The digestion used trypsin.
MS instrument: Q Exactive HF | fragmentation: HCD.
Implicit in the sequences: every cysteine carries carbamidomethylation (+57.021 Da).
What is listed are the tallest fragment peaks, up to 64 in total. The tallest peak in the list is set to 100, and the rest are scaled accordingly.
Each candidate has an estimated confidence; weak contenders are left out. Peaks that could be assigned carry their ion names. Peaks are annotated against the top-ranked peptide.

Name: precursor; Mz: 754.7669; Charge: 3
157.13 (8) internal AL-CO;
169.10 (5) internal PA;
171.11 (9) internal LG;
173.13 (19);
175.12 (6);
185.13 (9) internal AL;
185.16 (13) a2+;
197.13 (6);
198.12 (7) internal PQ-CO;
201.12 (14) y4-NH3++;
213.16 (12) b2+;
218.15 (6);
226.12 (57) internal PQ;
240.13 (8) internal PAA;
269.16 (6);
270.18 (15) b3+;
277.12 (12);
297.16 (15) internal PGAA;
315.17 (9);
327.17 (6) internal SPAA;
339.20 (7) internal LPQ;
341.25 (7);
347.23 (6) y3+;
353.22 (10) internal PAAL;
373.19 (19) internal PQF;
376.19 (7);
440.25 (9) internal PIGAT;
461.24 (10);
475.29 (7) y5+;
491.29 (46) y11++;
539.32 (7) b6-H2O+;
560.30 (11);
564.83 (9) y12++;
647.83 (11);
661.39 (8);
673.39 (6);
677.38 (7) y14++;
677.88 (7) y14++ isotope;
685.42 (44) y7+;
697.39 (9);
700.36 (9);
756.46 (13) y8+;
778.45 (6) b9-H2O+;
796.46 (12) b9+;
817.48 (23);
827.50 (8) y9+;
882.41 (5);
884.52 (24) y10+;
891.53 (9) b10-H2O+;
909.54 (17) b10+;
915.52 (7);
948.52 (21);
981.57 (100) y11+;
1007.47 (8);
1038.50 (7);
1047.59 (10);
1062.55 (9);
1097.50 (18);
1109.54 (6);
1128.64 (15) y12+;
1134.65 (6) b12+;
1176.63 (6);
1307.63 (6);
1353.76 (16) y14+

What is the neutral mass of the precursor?
Taking the proton mass 1.00728 off the m/z and then multiplying by 3 gives 2261.279 Da.

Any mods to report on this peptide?
No, there is none to report.

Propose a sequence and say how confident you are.
VLGVTSPAALPQFPGAAPIGATVK
P(correct): 99%

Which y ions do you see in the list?
y3, y5, y7, y8, y9, y10, y11, y12 and y14.

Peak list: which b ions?
b2, b3, b9, b10 and b12.